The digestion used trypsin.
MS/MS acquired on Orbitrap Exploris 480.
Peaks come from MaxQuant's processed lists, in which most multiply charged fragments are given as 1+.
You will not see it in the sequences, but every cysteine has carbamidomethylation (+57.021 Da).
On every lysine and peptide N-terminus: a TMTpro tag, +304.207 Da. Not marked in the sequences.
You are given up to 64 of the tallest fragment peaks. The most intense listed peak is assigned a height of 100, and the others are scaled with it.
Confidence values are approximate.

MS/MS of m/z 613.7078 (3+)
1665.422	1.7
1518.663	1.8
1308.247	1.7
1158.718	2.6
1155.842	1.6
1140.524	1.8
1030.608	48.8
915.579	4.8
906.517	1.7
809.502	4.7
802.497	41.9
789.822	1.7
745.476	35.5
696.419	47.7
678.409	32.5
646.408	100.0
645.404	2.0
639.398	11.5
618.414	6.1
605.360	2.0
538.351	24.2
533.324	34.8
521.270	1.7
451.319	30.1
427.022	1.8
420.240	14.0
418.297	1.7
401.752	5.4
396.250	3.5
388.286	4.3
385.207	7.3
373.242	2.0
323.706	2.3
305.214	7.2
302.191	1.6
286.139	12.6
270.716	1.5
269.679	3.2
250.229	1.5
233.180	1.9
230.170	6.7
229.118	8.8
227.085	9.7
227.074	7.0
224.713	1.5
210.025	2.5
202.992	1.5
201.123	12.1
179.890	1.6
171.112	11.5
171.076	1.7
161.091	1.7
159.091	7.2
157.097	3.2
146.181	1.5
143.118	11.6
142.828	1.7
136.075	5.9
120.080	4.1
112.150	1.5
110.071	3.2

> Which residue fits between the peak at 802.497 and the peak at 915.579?
Between the peaks lies a gap of 113.082, matching leucine or isoleucine (L/I), for which the residue mass is 113.084.

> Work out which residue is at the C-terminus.
K = lysine.

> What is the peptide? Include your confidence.
DLLVGLDIGTSK
P(correct): 99%

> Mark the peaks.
{"143.118": "int GL-CO", "157.097": "int VG", "171.112": "int GL", "201.123": "int LD-CO", "229.118": "int LD", "269.679": "y_2^2+", "286.139": "int GLD", "305.214": "whole tag", "385.207": "int VGLD", "396.250": "y_5-H2O^2+", "420.240": "b_1", "451.319": "y_1", "533.324": "b_2", "538.351": "y_2", "618.414": "a_3", "639.398": "y_3", "646.408": "b_3", "678.409": "y_4-H2O", "696.419": "y_4", "745.476": "b_4", "802.497": "b_5", "809.502": "y_5", "906.517": "y_6-H2O", "915.579": "b_6", "1030.608": "b_7"}